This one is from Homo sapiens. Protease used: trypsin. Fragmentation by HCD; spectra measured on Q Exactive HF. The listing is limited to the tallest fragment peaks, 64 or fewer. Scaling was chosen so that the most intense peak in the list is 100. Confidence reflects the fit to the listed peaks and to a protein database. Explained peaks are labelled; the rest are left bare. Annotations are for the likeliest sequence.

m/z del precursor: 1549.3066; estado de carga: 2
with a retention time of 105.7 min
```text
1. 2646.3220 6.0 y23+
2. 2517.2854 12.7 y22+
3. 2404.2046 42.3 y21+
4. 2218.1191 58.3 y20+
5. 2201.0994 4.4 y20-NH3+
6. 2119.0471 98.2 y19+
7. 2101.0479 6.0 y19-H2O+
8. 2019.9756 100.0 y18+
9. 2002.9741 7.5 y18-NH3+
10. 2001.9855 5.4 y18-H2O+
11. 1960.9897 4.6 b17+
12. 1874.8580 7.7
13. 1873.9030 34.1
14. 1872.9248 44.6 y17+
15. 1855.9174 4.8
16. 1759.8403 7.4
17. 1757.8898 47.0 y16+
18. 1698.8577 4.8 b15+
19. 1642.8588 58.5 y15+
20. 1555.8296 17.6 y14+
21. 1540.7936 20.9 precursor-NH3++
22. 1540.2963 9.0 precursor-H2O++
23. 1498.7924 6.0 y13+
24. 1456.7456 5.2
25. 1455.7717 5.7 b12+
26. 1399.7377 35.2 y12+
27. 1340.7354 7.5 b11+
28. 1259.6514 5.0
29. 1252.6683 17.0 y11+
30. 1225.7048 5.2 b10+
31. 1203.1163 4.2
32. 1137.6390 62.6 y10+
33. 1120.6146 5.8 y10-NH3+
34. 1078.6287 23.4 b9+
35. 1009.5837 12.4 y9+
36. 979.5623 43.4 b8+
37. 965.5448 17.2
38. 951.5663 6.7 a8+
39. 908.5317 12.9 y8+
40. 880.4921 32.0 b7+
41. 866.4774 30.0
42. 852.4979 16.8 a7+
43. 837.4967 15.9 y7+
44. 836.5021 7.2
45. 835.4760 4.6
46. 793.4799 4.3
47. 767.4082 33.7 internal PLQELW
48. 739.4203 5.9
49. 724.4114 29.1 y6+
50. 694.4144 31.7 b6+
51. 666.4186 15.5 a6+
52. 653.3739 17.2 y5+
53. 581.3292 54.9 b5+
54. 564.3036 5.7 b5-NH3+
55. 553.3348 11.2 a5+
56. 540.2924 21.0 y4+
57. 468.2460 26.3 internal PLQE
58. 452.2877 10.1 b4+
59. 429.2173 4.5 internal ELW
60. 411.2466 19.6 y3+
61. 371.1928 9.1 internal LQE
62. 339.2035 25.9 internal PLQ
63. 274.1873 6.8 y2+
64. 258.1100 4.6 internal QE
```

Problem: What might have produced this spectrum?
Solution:
1. LPLQELWVVFDDSGVFDQTALAIEHVR, confident, 98%

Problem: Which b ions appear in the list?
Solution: b4, b5, b6, b7, b8, b9, b10, b11, b12, b15 and b17.

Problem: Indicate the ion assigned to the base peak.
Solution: For m/z 2019.9756, the assignment is y18+: the last 18 residues (FDDSGVFDQTALAIEHVR), charge 1+.

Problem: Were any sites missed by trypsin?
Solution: Missed cleavages: none.

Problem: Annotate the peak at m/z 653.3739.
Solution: The ion observed at m/z 653.3739 is y5+. It represents the last 5 residues (IEHVR), charge 1+.